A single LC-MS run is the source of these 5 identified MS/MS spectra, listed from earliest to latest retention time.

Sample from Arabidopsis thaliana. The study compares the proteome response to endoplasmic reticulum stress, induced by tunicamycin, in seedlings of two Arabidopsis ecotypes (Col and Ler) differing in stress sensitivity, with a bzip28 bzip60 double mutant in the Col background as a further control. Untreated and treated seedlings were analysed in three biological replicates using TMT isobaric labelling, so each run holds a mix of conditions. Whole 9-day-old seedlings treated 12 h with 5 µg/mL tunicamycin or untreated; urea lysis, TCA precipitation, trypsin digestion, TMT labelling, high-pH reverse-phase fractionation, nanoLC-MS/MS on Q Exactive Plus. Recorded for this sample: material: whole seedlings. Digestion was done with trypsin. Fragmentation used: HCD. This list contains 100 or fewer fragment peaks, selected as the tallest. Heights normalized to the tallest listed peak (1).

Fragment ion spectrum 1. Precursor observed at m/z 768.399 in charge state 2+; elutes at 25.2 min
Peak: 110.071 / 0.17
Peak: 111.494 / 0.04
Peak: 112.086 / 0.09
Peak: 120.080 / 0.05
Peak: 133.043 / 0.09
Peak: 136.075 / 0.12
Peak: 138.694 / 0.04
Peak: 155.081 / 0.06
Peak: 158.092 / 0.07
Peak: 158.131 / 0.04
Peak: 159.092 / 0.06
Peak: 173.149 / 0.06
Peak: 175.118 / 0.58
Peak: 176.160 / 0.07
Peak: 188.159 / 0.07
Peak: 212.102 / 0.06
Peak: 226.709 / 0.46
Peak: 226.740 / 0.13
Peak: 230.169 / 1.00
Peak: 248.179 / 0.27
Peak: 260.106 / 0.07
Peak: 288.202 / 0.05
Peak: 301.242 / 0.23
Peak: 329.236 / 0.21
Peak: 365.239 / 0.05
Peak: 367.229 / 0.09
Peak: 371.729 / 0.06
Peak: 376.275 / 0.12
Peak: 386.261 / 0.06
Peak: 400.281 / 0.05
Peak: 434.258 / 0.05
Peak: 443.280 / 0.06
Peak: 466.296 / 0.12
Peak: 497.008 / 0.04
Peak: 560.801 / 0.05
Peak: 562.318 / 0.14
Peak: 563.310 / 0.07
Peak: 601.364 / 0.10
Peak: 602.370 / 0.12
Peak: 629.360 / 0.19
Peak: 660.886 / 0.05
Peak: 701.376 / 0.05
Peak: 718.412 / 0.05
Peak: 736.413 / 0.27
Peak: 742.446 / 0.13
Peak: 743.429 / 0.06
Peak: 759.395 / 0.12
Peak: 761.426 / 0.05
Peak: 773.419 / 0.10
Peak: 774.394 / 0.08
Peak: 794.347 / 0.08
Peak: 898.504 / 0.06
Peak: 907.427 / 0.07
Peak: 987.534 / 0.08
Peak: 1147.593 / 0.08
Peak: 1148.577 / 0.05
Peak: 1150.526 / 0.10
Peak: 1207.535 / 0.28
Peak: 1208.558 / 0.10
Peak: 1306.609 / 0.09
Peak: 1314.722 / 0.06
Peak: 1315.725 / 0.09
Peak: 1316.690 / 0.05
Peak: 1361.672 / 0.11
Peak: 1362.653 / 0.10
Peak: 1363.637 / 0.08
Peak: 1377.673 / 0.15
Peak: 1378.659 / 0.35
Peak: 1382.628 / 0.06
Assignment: (tmt)-VGGWISSAC(cam)VDR
How sure: good, 90%
Modified residues: a TMT 6/10/11-plex tag on the N-terminus and carbamidomethylation on C9
Observed mass: 1534.783 Da
Labelled peaks:
  112.086 immonium R-NH3
  133.043 immonium C(cam)
  158.092 y1-NH3
  159.092 immonium W
  175.118 y1
  230.169 tag ion
  301.242 a1
  329.236 b1
  386.261 b2
  443.280 b3
  601.364 a4
  629.360 b4
  742.446 b5
  759.395 prec-H2O++
  794.347 y7
  898.504 b7-H2O
  907.427 y8
  987.534 b8
  1147.593 b9
  1148.577 b9 iso1
  1150.526 y10
  1207.535 y11
  1208.558 y11 iso1
  1361.672 b11
  1362.653 b11 iso1
  1363.637 b11 iso2

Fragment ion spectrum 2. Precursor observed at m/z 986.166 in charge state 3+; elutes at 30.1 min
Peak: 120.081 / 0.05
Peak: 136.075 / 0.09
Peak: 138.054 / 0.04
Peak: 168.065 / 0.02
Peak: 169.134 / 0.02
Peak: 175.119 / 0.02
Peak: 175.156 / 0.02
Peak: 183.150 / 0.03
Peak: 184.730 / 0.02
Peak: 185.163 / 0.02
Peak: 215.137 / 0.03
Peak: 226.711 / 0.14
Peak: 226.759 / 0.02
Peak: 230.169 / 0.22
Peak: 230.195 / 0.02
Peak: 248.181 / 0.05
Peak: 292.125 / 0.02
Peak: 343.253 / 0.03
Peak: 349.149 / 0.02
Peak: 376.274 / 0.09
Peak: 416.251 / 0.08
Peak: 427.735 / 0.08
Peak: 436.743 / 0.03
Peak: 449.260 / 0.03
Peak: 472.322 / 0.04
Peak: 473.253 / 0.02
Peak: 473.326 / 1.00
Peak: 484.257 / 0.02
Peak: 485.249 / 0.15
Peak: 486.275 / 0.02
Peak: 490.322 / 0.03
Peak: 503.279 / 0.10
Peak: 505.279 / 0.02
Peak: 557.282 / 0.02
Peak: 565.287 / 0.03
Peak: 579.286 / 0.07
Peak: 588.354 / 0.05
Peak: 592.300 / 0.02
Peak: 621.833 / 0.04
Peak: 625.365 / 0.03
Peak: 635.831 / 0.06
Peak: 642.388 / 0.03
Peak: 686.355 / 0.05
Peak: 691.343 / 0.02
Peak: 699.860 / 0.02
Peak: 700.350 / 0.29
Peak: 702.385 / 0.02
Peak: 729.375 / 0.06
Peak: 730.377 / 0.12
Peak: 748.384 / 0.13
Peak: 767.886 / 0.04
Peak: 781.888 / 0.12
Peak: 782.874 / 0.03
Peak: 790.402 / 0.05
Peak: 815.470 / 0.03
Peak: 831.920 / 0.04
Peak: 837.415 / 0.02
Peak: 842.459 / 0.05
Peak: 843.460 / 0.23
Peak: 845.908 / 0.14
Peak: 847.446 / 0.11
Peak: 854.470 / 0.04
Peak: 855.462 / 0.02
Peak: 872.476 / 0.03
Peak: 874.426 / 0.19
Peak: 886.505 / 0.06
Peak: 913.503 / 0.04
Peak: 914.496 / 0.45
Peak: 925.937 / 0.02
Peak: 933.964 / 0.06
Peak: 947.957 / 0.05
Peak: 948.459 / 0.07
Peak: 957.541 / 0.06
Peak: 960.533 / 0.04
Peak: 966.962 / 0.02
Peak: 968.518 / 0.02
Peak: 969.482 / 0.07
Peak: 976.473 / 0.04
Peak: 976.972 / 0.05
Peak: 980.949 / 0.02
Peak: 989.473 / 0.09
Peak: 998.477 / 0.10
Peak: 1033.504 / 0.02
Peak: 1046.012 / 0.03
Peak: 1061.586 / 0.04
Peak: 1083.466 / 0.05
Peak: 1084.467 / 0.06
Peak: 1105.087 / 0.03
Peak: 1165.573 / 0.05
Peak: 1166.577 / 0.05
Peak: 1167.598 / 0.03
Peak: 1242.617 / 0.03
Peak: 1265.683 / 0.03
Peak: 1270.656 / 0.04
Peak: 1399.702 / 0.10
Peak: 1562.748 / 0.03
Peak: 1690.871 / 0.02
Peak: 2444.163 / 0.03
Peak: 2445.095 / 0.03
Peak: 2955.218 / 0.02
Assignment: (tmt)-ANARPDDSTIEYQGFTIVC(cam)DPK(tmt) at M+1
How sure: firm, 99%
Modified residues: a TMT 6/10/11-plex tag on the N-terminus, carbamidomethylation on C19 and a TMT 6/10/11-plex tag on K22
Observed mass: 2955.476 Da (M+1 peak)
Labelled peaks:
  120.081 immonium F
  136.075 immonium Y
  215.137 int TI
  230.169 tag ion
  292.125 int YQ
  349.149 int YQG
  376.274 y1
  427.735 b6++
  473.326 y2
  485.249 b7++
  486.275 b3
  579.286 b9++
  588.354 y3
  625.365 b4-NH3
  635.831 b10++
  642.388 b4
  691.343 b11-H2O++
  700.350 b11++
  730.377 y4-H2O
  748.384 y4
  781.888 b12++
  845.908 b13++
  847.446 y5
  854.470 b6
  855.462 b6 iso1
  874.426 b14++
  947.957 b15++
  948.459 b15++ iso1
  960.533 y6
  969.482 b7
  989.473 b16-H2O++
  998.477 b16++
  1046.012 b17-H2O++
  1061.586 y7
  1265.683 y9
  1270.656 b10
  1399.702 b11
  1562.748 b12

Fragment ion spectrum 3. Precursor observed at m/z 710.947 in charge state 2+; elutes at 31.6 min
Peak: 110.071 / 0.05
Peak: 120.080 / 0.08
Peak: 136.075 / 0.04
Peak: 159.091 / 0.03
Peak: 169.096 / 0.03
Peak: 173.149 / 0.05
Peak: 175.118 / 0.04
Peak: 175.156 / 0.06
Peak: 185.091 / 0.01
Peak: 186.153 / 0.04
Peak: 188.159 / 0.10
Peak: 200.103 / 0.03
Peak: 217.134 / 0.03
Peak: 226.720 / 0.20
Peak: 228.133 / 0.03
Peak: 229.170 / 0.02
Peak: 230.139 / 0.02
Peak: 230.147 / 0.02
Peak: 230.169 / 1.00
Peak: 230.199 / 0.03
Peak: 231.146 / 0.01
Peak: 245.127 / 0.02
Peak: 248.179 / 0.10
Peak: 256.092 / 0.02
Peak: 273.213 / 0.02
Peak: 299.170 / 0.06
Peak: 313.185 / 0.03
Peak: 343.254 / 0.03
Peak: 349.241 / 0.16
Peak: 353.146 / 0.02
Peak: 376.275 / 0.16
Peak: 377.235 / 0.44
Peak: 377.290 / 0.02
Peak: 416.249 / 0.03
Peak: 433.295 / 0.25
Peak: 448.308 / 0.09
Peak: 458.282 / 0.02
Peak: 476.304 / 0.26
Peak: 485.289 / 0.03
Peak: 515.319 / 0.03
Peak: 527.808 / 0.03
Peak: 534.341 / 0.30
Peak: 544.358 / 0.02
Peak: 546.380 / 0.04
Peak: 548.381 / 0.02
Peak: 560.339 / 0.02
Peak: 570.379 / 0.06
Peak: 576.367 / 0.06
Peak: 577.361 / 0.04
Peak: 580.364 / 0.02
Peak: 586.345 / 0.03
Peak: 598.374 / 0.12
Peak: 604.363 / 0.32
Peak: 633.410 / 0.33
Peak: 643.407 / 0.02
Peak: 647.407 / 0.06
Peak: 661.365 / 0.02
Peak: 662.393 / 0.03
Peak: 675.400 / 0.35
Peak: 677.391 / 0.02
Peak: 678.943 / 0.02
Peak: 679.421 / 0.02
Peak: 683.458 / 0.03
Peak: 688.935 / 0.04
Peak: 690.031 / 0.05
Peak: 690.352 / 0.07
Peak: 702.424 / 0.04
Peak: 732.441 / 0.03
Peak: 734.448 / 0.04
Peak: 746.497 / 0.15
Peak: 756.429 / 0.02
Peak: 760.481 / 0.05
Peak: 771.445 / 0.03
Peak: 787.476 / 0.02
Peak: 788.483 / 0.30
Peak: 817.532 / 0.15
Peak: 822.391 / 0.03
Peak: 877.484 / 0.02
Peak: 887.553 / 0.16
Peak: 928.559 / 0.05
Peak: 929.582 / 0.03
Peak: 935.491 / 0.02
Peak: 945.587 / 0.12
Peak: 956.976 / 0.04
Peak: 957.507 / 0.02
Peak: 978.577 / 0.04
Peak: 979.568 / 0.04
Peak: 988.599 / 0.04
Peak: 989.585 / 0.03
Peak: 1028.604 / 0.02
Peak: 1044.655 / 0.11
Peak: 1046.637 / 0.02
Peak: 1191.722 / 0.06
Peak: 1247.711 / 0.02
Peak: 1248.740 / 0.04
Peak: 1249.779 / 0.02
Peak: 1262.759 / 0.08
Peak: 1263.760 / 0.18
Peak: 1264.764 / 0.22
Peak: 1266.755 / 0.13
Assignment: (tmt)-FVQAIVTGK(tmt)
How sure: firm, 99%
Modified residues: a TMT 6/10/11-plex tag on the N-terminus and a TMT 6/10/11-plex tag on K9
Observed mass: 1419.879 Da
Labelled peaks:
  120.080 immonium F
  200.103 int QA
  228.133 int VQ
  230.169 tag ion
  299.170 int VQA
  313.185 int QAI
  349.241 a1
  376.275 y1
  377.235 b1
  433.295 y2
  448.308 a2
  476.304 b2
  534.341 y3
  576.367 a3
  577.361 a3 iso1
  604.363 b3
  633.410 y4
  647.407 a4
  675.400 b4
  746.497 y5
  760.481 a5
  788.483 b5
  817.532 y6
  887.553 b6
  928.559 y7-NH3
  945.587 y7
  988.599 b7
  1044.655 y8

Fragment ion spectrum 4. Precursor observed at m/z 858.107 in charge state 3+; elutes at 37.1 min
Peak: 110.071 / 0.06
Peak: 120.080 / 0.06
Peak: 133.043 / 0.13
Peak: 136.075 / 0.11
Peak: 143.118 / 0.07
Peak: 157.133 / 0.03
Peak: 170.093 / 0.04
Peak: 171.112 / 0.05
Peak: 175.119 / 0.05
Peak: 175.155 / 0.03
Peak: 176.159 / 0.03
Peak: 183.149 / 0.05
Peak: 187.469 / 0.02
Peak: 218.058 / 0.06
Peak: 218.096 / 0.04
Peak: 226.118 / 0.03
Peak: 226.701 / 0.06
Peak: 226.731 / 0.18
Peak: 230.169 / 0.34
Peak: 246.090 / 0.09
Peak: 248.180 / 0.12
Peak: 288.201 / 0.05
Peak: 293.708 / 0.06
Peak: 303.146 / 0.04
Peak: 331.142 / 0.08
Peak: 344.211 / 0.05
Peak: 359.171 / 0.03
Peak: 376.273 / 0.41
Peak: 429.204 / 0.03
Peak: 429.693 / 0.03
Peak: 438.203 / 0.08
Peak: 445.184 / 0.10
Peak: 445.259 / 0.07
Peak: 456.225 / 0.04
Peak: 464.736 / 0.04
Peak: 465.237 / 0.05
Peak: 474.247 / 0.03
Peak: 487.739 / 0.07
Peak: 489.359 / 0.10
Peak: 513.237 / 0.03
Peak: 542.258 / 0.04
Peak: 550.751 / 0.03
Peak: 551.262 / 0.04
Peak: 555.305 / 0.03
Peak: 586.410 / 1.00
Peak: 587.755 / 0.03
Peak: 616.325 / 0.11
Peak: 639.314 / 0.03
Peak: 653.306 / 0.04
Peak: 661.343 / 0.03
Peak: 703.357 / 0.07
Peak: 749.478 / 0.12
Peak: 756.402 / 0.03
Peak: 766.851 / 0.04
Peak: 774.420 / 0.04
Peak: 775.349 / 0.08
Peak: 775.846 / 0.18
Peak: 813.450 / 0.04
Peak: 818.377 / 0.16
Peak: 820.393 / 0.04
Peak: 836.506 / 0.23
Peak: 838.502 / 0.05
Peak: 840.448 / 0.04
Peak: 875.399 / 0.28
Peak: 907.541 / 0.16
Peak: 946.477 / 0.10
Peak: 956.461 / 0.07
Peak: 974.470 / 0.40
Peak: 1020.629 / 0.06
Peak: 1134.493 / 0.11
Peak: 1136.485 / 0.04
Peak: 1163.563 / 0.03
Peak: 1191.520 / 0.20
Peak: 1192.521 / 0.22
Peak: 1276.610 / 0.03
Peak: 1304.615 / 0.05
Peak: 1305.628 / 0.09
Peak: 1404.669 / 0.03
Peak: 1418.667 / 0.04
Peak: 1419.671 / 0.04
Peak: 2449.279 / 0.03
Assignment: (tmt)-NTGNSDGVC(cam)GINMLASYPIK(tmt) at M+3
How sure: good, 95%
Modified residues: a TMT 6/10/11-plex tag on the N-terminus, carbamidomethylation on C9 and a TMT 6/10/11-plex tag on K20
Observed mass: 2571.299 Da (M+3 peak)
Labelled peaks:
  133.043 immonium C(cam)
  136.075 immonium Y
  143.118 int GI-CO
  171.112 int GI
  218.058 int C(cam)G
  218.096 int NM-CO
  230.169 tag ion
  246.090 int NM
  293.708 y3++
  331.142 int C(cam)GI
  344.211 b1
  359.171 int INM
  376.273 y1
  445.184 int C(cam)GIN
  445.259 b2
  489.359 y2
  586.410 y3
  616.325 b4
  703.357 b5
  749.478 y4
  818.377 b6
  836.506 y5
  875.399 b7
  907.541 y6
  946.477 a8
  956.461 b8-H2O
  974.470 b8
  1020.629 y7
  1134.493 b9
  1191.520 b10
  1192.521 b10 iso1
  1276.610 a11
  1304.615 b11
  1305.628 b11 iso1
  1418.667 b12
  1419.671 b12 iso1

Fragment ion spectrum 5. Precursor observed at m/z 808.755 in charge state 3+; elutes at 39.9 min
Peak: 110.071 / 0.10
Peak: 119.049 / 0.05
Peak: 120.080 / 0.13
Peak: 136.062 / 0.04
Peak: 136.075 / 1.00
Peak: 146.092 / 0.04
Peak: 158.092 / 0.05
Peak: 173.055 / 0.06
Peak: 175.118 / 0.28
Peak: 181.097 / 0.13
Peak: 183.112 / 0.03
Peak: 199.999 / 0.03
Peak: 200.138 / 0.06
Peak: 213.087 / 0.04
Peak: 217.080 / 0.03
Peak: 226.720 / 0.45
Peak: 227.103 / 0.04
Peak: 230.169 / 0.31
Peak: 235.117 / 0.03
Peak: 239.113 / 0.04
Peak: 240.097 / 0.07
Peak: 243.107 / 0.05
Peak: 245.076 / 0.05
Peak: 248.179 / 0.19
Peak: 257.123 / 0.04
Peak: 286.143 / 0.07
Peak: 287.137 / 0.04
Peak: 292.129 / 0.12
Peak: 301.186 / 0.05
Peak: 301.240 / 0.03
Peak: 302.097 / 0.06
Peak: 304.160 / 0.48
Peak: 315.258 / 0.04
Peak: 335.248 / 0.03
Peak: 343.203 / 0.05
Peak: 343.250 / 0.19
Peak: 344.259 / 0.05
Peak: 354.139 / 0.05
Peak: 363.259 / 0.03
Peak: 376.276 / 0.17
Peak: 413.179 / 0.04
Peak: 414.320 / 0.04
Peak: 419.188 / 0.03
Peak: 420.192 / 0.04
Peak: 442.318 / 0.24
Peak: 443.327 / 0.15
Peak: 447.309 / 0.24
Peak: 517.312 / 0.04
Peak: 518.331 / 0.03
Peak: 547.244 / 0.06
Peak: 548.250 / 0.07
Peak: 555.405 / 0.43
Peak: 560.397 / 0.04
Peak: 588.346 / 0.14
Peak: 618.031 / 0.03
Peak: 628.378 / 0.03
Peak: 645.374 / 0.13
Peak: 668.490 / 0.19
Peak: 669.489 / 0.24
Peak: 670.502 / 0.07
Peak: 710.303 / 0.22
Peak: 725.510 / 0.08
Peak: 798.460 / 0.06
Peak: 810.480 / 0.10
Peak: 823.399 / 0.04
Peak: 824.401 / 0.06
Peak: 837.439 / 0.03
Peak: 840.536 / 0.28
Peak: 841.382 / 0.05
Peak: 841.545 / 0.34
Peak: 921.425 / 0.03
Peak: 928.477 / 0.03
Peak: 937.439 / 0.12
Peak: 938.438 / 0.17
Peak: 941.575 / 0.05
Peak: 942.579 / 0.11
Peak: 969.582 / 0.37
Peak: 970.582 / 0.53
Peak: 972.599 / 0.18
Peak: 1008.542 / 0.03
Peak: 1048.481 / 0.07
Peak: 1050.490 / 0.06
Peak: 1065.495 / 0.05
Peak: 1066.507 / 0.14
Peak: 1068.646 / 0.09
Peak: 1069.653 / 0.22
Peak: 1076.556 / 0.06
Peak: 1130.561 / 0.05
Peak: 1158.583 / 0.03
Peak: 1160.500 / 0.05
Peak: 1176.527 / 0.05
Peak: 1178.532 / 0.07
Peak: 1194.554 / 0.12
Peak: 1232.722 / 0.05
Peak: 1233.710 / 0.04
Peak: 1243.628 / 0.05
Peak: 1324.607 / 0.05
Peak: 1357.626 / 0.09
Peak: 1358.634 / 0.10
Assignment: (tmt)-LVLLGDEVYQQNIYQDER
How sure: firm, 99%
Modified residues: a TMT 6/10/11-plex tag on the N-terminus
Observed mass: 2423.243 Da
Labelled peaks:
  136.075 immonium Y
  158.092 y1-NH3
  175.118 y1
  230.169 tag ion
  286.143 int LGD
  287.137 y2-NH3
  302.097 int GDE
  304.160 y2
  315.258 a1
  343.250 b1
  344.259 b1 iso1
  414.320 a2
  419.188 y3
  420.192 int YQQ
  442.318 b2
  443.327 b2 iso1
  547.244 y4
  555.405 b3
  668.490 b4
  710.303 y5
  725.510 b5
  823.399 y6
  840.536 b6
  841.382 y13-H2O++
  937.439 y7
  941.575 a7
  969.582 b7
  1048.481 y8-NH3
  1065.495 y8
  1068.646 b8
  1176.527 y9-NH3